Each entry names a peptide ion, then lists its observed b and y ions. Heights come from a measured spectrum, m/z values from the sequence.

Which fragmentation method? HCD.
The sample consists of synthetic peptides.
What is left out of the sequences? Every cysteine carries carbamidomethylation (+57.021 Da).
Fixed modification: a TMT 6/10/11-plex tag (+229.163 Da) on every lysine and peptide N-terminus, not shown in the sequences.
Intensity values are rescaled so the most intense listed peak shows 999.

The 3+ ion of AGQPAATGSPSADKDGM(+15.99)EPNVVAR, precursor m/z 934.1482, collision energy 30
175.1190	250	y_1
301.2073	250	b_1
345.2245	62	y_3
358.2288	187	b_2
486.2874	999	b_3
654.3773	187	b_5
655.3886	562	y_6
725.4144	187	b_6
730.8901	375	y_11++
784.4312	62	y_7
826.4620	125	b_7
849.4648	125	b_14++
883.4835	62	b_8
906.9783	687	b_15++
915.9645	125	y_15++
970.5155	250	b_9
988.4880	375	y_9
1073.5280	125	b_18++
1074.0337	187	y_19++
1158.0786	250	y_21++
1313.6628	62	b_23++
1340.6644	312	b_13

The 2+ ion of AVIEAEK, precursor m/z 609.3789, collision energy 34
301.2073	869	b_1
376.2757	719	y_1
400.2757	999	b_2
505.3183	210	y_2
513.3598	529	b_3
576.3555	649	y_3
642.4024	589	b_4
705.3980	539	y_4
713.4395	260	b_5
818.4821	889	y_5
842.4821	390	b_6
917.5505	519	y_6

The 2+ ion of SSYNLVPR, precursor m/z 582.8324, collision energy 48
175.1190	360	y_1
272.1717	450	y_2
317.2022	150	b_1
371.2401	60	y_3
404.2343	340	b_2
484.3242	40	y_4
567.2976	430	b_3
598.3671	30	y_5
681.3405	999	b_4
761.4304	20	y_6
794.4246	130	b_5
848.4625	40	y_7
893.4930	10	b_6